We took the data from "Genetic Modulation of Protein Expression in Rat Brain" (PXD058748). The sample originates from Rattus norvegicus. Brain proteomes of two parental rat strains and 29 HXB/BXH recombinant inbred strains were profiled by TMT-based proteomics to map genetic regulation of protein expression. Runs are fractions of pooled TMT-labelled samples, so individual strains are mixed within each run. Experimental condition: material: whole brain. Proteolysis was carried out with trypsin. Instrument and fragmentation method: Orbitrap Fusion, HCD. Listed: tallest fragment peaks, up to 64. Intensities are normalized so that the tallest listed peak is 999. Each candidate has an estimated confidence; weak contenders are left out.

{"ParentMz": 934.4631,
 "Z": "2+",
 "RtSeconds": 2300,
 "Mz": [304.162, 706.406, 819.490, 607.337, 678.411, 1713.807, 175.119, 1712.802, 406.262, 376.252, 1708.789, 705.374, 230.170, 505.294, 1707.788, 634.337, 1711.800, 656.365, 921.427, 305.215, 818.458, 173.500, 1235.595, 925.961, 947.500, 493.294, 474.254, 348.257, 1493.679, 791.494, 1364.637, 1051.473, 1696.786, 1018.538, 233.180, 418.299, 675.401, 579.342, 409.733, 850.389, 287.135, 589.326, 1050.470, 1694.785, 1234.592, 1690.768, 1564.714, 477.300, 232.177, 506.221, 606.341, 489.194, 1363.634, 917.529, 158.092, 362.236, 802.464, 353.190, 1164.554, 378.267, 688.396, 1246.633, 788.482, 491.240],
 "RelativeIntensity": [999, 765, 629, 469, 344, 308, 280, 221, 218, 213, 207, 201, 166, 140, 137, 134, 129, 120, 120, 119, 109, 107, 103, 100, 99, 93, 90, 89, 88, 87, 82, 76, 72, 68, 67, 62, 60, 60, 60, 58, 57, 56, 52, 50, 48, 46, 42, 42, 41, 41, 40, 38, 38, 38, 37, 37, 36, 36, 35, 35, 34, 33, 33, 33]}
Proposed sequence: [TMTpro]-AEEALEASSAVSDER
Conf.: secure
Mods: a TMTpro tag on the N-terminus | Chemical formula: C70[13C]7H127N19[15N]2O32 | Calculated monoisotopic mass: 1866.9132 Da | Intensity explained: 35% | Cleavages seen: 10 of 14 | Protein match: PAXIP1-associated glutamate-rich protein 1 (Pagr1, Q5M865) | Position in protein: 64-78 | Species: Rattus norvegicus | Measured neutral mass: 1866.912 Da | Order not fixed by the main ion series: S8-V11, S12-D13
Matched peaks: y1-NH3 158.092, y1 175.119, y2-NH3 287.135, y2 304.162, whole tag 305.215, a1 348.257, b1 376.252, a2 477.300, y4-NH3 489.194, b2 505.294, y4 506.221, a3 606.341, b3 634.337, b4 705.374, b5 818.458, y8 850.389, y9 921.427, b6 947.500, b7 1018.538, y10 1050.470, y12 1234.592, y13 1363.634